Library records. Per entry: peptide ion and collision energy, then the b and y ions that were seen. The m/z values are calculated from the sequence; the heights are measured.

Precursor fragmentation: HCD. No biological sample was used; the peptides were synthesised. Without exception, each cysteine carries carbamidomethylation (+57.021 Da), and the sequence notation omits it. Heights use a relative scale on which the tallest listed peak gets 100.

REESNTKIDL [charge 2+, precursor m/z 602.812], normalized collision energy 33
132.102 7 y_1
247.129 21 y_2
286.151 4 b_2
359.162 2 b_6 2+
360.213 6 y_3
415.194 15 b_3
423.209 11 b_7 2+
479.751 91 b_8 2+
488.308 5 y_4
502.226 7 b_4
537.265 77 b_9 2+
616.269 42 b_5
717.316 100 b_6
845.411 92 b_7
958.495 6 b_8
1073.522 3 b_9

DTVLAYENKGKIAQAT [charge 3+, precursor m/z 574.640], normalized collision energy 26
120.066 11 y_1
191.103 4 y_2
217.082 26 b_2
316.150 15 b_3
319.161 2 y_3
390.198 2 y_4
429.234 7 b_4
465.772 2 y_9 2+
500.271 3 b_5
530.293 3 y_10 2+
611.825 18 y_11 2+
647.344 58 y_12 2+
688.399 4 y_7
703.886 100 y_13 2+
753.420 58 y_14 2+
766.409 1 b_14 2+
801.928 2 b_15 2+
930.537 1 y_9

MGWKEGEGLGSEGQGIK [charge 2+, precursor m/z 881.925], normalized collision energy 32
147.113 28 y_1
189.069 4 b_2
260.197 4 y_2
317.218 26 y_3
375.149 43 b_3
445.277 3 y_4
502.298 41 y_5
503.243 14 b_4
631.341 12 y_6
632.286 47 b_5
689.308 5 b_6
694.854 70 y_14 2+
718.373 14 y_7
752.330 4 b_15 2+
775.394 70 y_8
787.894 34 y_15 2+
816.405 24 y_16 2+
818.350 29 b_7
875.372 5 b_8
888.479 16 y_9
945.500 78 y_10
988.456 16 b_9
1045.477 4 b_10
1074.543 18 y_11
1131.564 100 y_12
1260.607 83 y_13
1388.702 15 y_14

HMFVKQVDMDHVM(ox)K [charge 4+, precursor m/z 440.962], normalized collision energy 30
147.113 29 y_1
265.641 13 y_4 2+
269.107 100 b_2
294.148 25 y_2
322.173 3 b_5 2+
386.202 17 b_6 2+
388.675 24 y_6 2+
393.217 21 y_3
416.175 80 b_3
435.736 5 b_7 2+
446.189 20 y_7 2+
456.878 9 b_11 3+
493.250 15 b_8 2+
495.723 19 y_8 2+
515.244 68 b_4
530.276 21 y_4
616.284 11 b_10 2+
623.800 5 y_10 2+
643.338 16 b_5
645.302 16 y_5
684.813 13 b_11 2+
776.343 12 y_6
891.370 26 y_7

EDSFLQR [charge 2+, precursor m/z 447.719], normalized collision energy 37
175.119 83 y_1
245.077 6 b_2
303.178 62 y_2
416.262 100 y_3
563.330 36 y_4
650.362 47 y_5
765.389 11 y_6

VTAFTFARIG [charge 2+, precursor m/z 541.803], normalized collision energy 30
189.123 3 y_2
201.123 40 b_2
272.160 6 b_3
345.224 5 y_3
406.227 5 y_7 2+
416.262 18 y_4
419.229 4 b_4
563.330 43 y_5
664.378 85 y_6
811.446 60 y_7
882.483 100 y_8
983.531 32 y_9

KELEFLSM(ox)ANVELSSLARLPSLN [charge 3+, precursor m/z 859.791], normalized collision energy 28
133.061 81 y_1
246.145 35 y_2
430.230 92 y_4
500.271 23 b_4
543.314 23 y_5
590.289 42 b_10 2+
639.824 73 b_11 2+
647.340 31 b_5
699.415 42 y_6
704.345 42 b_12 2+
760.424 38 b_6
760.887 27 b_13 2+
770.452 100 y_7
804.403 23 b_14 2+
883.536 42 y_8
970.568 50 y_9
1018.030 58 b_18 2+
1057.600 73 y_10
1074.572 96 b_19 2+
1166.615 27 b_21 2+
1170.684 35 y_11
1179.571 23 b_10
1278.640 23 b_11

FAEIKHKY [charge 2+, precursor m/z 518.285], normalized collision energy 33
182.081 33 y_1
219.113 100 b_2
310.176 52 y_2
348.155 49 b_3
409.232 21 y_6 2+
427.748 65 b_7 2+
444.751 76 y_7 2+
447.235 86 y_3
575.330 32 y_4
688.414 44 y_5
817.457 73 y_6
888.494 50 y_7

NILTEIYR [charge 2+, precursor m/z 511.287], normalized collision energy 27
175.119 8 y_1
228.134 38 b_2
338.182 3 y_2
341.218 9 b_3
397.724 1 y_6 2+
442.266 2 b_4
451.266 7 y_3
580.309 11 y_4
681.357 49 y_5
794.441 100 y_6

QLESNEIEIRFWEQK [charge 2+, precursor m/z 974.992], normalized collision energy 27
147.113 17 y_1
242.150 33 b_2
275.171 33 y_2
371.193 33 b_3
404.214 17 y_3
701.310 33 b_6
737.362 33 y_5
789.899 67 y_12 2+
854.420 83 y_13 2+
893.463 100 y_6
901.939 33 b_14 2+
910.963 33 y_14 2+
943.437 33 b_8
1006.547 50 y_7
1135.589 67 y_8
1248.674 67 y_9
1377.716 33 y_10
1545.770 17 b_12
1578.791 50 y_12
1674.812 50 b_13
1707.834 50 y_13

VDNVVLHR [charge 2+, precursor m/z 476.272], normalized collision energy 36
175.119 45 y_1
215.103 28 b_2
262.669 1 y_4 2+
312.178 21 y_2
329.146 41 b_3
369.224 1 y_6 2+
425.262 52 y_3
426.738 1 y_7 2+
428.214 8 b_4
524.330 100 y_4
623.399 26 y_5
737.442 42 y_6
852.469 40 y_7

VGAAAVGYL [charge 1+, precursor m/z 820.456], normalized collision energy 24
228.134 2 b_3
299.171 5 b_4
352.187 3 y_3
370.208 48 b_5
451.255 23 y_4
469.277 100 b_6
522.292 11 y_5
526.298 29 b_7
593.329 5 y_6
689.362 86 b_8